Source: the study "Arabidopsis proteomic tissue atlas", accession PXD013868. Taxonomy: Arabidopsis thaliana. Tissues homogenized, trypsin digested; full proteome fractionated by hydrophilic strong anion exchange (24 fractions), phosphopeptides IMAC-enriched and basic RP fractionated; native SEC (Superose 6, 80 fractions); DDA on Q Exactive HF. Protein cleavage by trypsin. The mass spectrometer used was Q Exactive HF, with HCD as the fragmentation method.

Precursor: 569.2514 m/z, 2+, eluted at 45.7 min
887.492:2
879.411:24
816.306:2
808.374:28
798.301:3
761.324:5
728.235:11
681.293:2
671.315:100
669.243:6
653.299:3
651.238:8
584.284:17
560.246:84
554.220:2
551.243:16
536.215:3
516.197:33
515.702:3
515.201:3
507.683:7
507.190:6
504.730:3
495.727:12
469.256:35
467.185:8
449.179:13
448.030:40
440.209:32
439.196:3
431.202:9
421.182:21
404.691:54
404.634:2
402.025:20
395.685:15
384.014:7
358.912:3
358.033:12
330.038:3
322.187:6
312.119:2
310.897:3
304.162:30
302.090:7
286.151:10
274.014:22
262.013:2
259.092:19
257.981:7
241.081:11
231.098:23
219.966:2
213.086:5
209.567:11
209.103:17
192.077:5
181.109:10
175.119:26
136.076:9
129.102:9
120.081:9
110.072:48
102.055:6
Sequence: EEAHSDFFR, 99%
Modified residues: none | Formula: C50H68N14O17 | Theoretical neutral mass: 1136.4887 Da | Bonds covered: 8 of 8 | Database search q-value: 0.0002 | Order not fixed by the main ion series: none
Fragment assignments:
m/z 102.055: a1
m/z 110.072: immonium H
m/z 120.081: immonium F
m/z 175.119: y1
m/z 181.109: int AH-CO
m/z 209.103: int AH
m/z 231.098: a2
m/z 241.081: b2-H2O
m/z 259.092: b2
m/z 312.119: b3-H2O
m/z 322.187: y2
m/z 395.685: y6-H2O++
m/z 404.691: y6++
m/z 431.202: y7-H2O++
m/z 439.196: a4
m/z 440.209: y7++
m/z 449.179: b4-H2O
m/z 467.185: b4
m/z 469.256: y3
m/z 495.727: y8-H2O++
m/z 504.730: y8++
m/z 536.215: b5-H2O
m/z 554.220: b5
m/z 560.246: precursor-H2O++
m/z 584.284: y4
m/z 651.238: b6-H2O
m/z 653.299: y5-H2O
m/z 669.243: b6
m/z 671.315: y5
m/z 798.301: b7-H2O
m/z 808.374: y6
m/z 879.411: y7